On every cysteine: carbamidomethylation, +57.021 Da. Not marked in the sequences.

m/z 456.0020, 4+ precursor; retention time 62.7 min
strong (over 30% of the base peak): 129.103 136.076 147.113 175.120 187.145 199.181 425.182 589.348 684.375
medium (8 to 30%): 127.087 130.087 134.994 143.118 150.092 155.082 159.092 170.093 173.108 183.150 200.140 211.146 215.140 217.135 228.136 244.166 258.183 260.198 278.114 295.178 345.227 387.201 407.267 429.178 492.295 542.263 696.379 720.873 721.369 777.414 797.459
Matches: {"IGPLSLGRGEDHPFLGR": "probable, 90%"}
Mods: none
Calculated mass: 1819.9693 Da
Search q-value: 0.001
Protein: ATP-dependent zinc metalloprotease FtsH (FtsH, Q1Q1P0)
Precursor neutral mass: 1819.979 Da
Annotated peaks:
- y1, 175.12
- y5, 589.35
- y5²⁺, 295.18
- y4, 492.30
- y3, 345.23
- y13²⁺ isotope, 721.37
- y14²⁺, 777.41
- y13²⁺, 720.87
- a2, 143.12

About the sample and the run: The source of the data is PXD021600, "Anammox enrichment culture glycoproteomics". The study covers Candidatus Kuenenia stuttgartensis and Candidatus Brocadia sapporoensis. Sample conditions: material: enrichment culture biomass. The protein sample was treated with trypsin for digestion. The peptide ions were fragmented by HCD; the mass spectrometer was Q Exactive.